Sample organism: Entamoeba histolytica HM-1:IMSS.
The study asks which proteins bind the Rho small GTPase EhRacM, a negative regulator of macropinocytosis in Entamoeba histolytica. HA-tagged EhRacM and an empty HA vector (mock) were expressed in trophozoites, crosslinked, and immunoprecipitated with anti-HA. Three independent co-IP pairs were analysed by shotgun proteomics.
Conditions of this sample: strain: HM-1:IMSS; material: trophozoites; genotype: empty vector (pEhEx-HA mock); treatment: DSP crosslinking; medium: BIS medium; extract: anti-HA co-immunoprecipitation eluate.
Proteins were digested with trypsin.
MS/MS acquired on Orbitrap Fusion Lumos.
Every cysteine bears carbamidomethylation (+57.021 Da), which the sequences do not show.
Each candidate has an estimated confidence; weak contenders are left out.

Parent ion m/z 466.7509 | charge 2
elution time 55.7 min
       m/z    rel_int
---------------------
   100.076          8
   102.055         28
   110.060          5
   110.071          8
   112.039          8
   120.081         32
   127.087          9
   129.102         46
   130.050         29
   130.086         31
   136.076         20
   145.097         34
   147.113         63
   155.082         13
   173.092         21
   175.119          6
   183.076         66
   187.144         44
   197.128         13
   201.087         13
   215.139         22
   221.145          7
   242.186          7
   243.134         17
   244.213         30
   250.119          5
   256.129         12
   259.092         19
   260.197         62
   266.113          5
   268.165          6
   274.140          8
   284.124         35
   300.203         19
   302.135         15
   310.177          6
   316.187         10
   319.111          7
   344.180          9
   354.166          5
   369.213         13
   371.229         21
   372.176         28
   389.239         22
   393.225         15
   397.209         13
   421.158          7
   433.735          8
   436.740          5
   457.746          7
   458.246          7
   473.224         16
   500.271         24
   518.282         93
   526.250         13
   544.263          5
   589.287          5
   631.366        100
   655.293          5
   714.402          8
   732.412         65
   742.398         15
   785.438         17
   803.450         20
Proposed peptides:
* [Acetyl]-SATIEELK (prob. 0.99)
Mods: acetylation on the N-terminus | Matched intensity: 78% | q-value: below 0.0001 | Protein's organism: Entamoeba histolytica | Observed mass: 931.487 Da | Stretches of unproven order: none
Peak labels:
147.113 y1
260.197 y2
389.239 y3
518.282 y4
631.366 y5
316.187 y5++
732.412 y6
803.450 y7
130.050 b1
201.087 b2
302.135 b3
544.263 b5
129.102 y1-H2O
130.086 y1-NH3
242.186 y2-H2O
371.229 y3-H2O
500.271 y4-H2O
714.402 y6-H2O
785.438 y7-H2O
393.225 y7-H2O++
183.076 b2-H2O
284.124 b3-H2O
397.209 b4-H2O
526.250 b5-H2O
655.293 b6-H2O
102.055 a1
173.092 a2
274.140 a3
457.746 p-H2O++
187.144 int TI-CO
197.128 int TI-H2O
215.139 int TI
243.134 int IE
259.092 int EE
344.180 int TIE
354.166 int IEE-H2O
372.176 int IEE
473.224 int TIEE
458.246 p-H2O++ isotope